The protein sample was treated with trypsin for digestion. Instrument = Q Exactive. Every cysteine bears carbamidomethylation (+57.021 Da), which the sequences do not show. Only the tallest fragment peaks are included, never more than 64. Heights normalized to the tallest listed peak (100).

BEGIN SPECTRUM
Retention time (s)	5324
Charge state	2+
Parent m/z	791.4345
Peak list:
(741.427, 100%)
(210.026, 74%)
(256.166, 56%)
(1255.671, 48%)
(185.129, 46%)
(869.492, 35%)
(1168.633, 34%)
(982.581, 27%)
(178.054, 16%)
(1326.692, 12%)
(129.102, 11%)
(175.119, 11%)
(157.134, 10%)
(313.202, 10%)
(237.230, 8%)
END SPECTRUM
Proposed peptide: ALAASGELQPALDAVR
Certainty: almost certain
Modified residues: none | Theoretical neutral mass: 1580.8522 Da | Precursor error: +1.4 ppm | Neutral mass: 1580.854 Da | Order not shown by the fragments: A1-L2, G6-E7, P10-V15
Assigned peaks: 175.119 -> y1, 741.427 -> y7, 869.492 -> y8, 982.581 -> y9, 1168.633 -> y11, 1255.671 -> y12, 1326.692 -> y13, 185.129 -> b2, 256.166 -> b3, 157.134 -> a2